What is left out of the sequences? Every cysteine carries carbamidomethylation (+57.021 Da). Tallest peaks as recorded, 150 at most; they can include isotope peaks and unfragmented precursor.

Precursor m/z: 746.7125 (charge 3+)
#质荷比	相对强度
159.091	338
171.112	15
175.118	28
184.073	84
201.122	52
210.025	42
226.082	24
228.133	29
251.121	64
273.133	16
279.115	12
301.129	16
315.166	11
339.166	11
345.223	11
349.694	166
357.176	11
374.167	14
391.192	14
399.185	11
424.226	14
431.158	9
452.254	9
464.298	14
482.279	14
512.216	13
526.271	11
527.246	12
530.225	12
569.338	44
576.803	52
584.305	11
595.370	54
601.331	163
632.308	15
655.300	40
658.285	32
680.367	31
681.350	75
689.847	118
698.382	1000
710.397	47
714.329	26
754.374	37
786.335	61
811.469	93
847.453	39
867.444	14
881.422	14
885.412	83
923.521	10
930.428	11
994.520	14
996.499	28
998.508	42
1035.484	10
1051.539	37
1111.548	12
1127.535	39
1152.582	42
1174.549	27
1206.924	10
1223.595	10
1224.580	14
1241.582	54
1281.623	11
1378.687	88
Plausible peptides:
* MPDSVQQVLENWIPPLRSE, 99%
PTMs: none
Theoretical neutral mass: 2237.1151 Da
Mass error: +0.3 ppm
Bond coverage: 12 of 18
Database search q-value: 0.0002
Protein's organism: Salmo salar
Neutral mass: 2237.116 Da
Termini: one end was not made by the enzyme
Stretches of unproven order: M1-S4, P15-L16, R17-E19
Peaks accounted for: W immonium (159.091), internal-VQ (228.133), internal-NW-CO (273.133), internal-NW (301.129), internal-SVQ (315.166), internal-LEN-H2O (339.166), y6^2 (349.694), internal-LEN (357.176), y3-NH3 (374.167), y3 (391.192), internal-PDSV (399.185), b4 (431.158), internal-PPLR (464.298), b5-H2O (512.216), internal-PDSVQ (527.246), b5 (530.225), y5-NH3 (584.305), y5 (601.331), internal-PDSVQQ (655.300), b6 (658.285), y6-H2O (680.367), y6-NH3 (681.350), y6 (698.382), b7 (786.335), y7 (811.469), b8 (885.412), y17-H2O^2 (996.499), b9 (998.508), b10 (1127.535), y10-NH3 (1223.595), b11 (1241.582)

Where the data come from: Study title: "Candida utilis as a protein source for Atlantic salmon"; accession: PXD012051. The sample was prepared from Salmo salar. Sample conditions: material: blood plasma. Cleaved with trypsin. What were the spectra measured on? Q Exactive.